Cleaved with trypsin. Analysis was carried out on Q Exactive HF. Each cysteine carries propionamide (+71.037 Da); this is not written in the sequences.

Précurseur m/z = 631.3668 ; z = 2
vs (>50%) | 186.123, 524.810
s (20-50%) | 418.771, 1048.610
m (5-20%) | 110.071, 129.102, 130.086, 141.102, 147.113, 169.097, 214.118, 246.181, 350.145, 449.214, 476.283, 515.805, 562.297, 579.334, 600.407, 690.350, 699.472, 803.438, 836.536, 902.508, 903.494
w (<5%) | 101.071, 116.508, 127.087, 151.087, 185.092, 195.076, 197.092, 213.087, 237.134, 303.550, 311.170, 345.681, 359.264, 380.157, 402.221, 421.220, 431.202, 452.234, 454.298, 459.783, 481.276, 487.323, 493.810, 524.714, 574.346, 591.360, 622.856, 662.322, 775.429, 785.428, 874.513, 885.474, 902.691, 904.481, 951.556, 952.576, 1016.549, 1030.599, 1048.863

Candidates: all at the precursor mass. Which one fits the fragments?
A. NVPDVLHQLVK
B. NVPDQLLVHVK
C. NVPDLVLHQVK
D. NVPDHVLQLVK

D, NVPDHVLQLVK.

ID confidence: 99%
Fragment ions: 186.12 (a2), 524.81 (y9²⁺), 1048.61 (y9), 418.77 (y7²⁺), 214.12 (b2), 147.11 (y1), 515.81 (y9-H2O²⁺), 600.41 (y5), 836.54 (y7), 699.47 (y6), 129.10 (y1-H2O), 246.18 (y2), 130.09 (y1-NH3), 350.15 (internal PDH), 110.07 (imm H), 449.21 (internal VPDH), 476.28 (y8²⁺), 562.30 (internal PDHVL), 487.32 (y4), 951.56 (y8), 213.09 (internal PD), 359.26 (y3), 1016.55 (b9), 574.35 (y10²⁺), 1030.60 (y9-H2O), 185.09 (internal PD-CO), 237.13 (internal HV), 452.23 (b8²⁺), 662.32 (b6), 311.17 (b3), 197.09 (b2-NH3), 454.30 (internal VLQL), 622.86 (precursor-NH3²⁺), 101.07 (imm Q)